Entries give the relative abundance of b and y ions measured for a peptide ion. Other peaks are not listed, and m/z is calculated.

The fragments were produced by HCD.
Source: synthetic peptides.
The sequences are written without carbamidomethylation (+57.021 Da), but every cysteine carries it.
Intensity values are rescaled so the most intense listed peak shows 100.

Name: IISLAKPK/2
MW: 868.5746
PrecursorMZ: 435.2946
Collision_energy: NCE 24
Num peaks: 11
147.113 2 y1
227.175 26 b2
244.166 3 y2
314.207 3 b3
322.211 4 y6^2+
372.261 2 y3
378.753 6 y7^2+
443.298 7 y4
556.382 6 y5
643.414 100 y6
756.498 9 y7

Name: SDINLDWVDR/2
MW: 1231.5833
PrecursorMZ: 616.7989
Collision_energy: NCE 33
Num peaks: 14
175.119 27 y1
203.066 23 b2
290.146 13 y2
316.150 14 b3
389.214 17 y3
402.206 2 y6^2+
430.193 14 b4
543.277 7 b5
575.294 71 y4
690.321 91 y5
803.405 57 y6
917.448 100 y7
1030.532 17 y8
1145.559 1 y9

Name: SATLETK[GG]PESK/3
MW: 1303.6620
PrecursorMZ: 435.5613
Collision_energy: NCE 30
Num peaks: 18
147.113 7 y1
159.076 28 b2
230.624 12 y4^2+
234.145 33 y2
260.124 9 b3
351.693 2 y5^2+
363.187 4 y3
373.208 2 b4
402.217 4 y6^2+
460.240 100 y4
466.738 4 y7^2+
502.251 2 b5
523.280 4 y8^2+
573.804 2 y9^2+
603.298 3 b6
702.378 8 y5
803.426 18 y6
932.468 29 y7

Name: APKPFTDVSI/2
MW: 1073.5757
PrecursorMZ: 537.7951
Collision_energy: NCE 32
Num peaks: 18
132.102 45 y1
169.097 9 b2
219.134 100 y2
297.192 15 b3
318.202 2 y3
379.198 20 b7^2+
394.245 1 b4
428.732 4 b8^2+
472.248 8 b9^2+
502.277 3 y9^2+
541.313 6 b5
642.361 7 b6
757.388 70 b7
778.398 4 y7
856.456 64 b8
906.493 6 y8
943.488 26 b9
1003.546 1 y9

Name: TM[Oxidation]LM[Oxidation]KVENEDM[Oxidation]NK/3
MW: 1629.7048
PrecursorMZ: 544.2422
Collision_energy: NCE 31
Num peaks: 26
147.113 14 y1
249.090 59 b2
261.156 11 y2
319.156 3 b5^2+
362.174 11 b3
368.690 4 b6^2+
383.655 3 y6^2+
408.191 21 y3
433.212 5 b7^2+
490.233 6 b8^2+
497.711 1 y8^2+
509.210 13 b4
554.754 2 b9^2+
561.758 32 y9^2+
612.268 3 b10^2+
635.276 38 y10^2+
637.305 8 b5
652.261 28 y5
691.818 100 y11^2+
736.373 7 b6
765.336 17 y12^2+
766.304 43 y6
865.416 3 b7
895.346 33 y7
994.415 20 y8
1122.510 14 y9

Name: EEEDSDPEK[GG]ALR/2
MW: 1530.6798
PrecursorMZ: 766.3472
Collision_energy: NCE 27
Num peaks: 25
175.119 11 y1
259.092 12 b2
288.203 8 y2
359.240 17 y3
388.135 4 b3
414.240 20 y6^2+
471.754 2 y7^2+
503.162 4 b4
515.270 4 y8^2+
572.783 5 y9^2+
590.194 3 b5
601.378 9 y4
637.305 14 y10^2+
701.826 5 y11^2+
705.221 9 b6
730.421 5 y5
827.473 100 y6
931.316 1 b8
942.500 23 y7
1029.532 24 y8
1144.559 22 y9
1173.454 2 b9
1244.491 1 b10
1273.602 17 y10
1357.575 2 b11

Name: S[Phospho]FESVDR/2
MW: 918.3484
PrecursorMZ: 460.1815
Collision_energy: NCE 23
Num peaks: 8
175.119 24 y1
290.146 12 y2
315.074 9 b2
389.214 17 y3
444.117 8 b3
476.246 100 y4
605.289 77 y5
752.357 18 y6

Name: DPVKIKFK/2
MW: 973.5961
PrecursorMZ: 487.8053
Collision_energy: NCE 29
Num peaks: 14
147.113 12 y1
213.087 7 b2
294.181 8 y2
312.155 7 b3
381.765 4 y6^2+
422.276 3 y3
430.292 100 y7^2+
440.250 3 b4
535.360 12 y4
553.334 4 b5
663.455 19 y5
681.429 2 b6
762.524 7 y6
828.498 5 b7